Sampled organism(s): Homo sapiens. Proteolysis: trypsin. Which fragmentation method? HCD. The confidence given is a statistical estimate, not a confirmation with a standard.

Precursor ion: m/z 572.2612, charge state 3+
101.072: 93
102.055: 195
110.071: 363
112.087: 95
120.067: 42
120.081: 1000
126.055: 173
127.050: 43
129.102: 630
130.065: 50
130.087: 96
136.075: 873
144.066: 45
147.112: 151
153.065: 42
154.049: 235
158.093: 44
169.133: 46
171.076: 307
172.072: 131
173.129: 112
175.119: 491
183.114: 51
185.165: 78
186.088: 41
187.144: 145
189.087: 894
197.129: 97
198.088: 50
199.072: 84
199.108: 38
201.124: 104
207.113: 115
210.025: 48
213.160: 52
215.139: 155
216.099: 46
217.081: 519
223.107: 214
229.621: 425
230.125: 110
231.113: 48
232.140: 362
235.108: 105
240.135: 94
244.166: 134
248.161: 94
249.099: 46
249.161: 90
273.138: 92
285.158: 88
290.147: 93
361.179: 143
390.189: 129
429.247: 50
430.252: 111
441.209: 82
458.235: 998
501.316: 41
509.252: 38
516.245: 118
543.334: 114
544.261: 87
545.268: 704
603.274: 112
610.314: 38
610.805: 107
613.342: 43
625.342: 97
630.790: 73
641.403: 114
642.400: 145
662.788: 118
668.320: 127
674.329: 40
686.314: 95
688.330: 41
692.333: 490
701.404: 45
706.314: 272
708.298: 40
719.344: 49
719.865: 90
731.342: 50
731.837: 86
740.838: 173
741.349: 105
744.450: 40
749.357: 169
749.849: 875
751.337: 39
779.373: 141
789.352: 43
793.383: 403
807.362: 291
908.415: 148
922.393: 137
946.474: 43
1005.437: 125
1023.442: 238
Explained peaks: 175.119 y(1), 232.140 y(2), 361.179 y(3), 458.235 y(4), 229.621 y(4)++, 545.268 y(5), 273.138 y(5)++, 692.333 y(6), 793.383 y(7), 908.415 y(8), 610.805 y(11)++, 668.320 y(12)++, 749.849 y(13)++, 217.081 b(2), 708.298 b(6), 807.362 b(7), 922.393 b(8), 1023.442 b(9), 158.093 y(1)-NH3, 441.209 y(4)-NH3, 674.329 y(6)-H2O, 740.838 y(13)-H2O++, 199.072 b(2)-H2O, 789.352 b(7)-H2O, 1005.437 b(9)-H2O, 189.087 a(2), 207.113 int(FS-CO), 235.108 int(FS), 102.055 immonium E, 112.087 immonium R-NH3, 120.081 immonium F, 136.075 immonium Y
Interpretation: SEYDRGVN[Deamidated]TFSPEGR
Estimated probability: 0.99
Other candidates: n/a
Modified residues: deamidation on N8
Share of listed intensity explained: 59%
Backbone bonds with an ion: 12 of 14
Taxon: Homo sapiens
Neutral mass: 1713.762 Da
Order taken from the database: S1-E2, R5-G6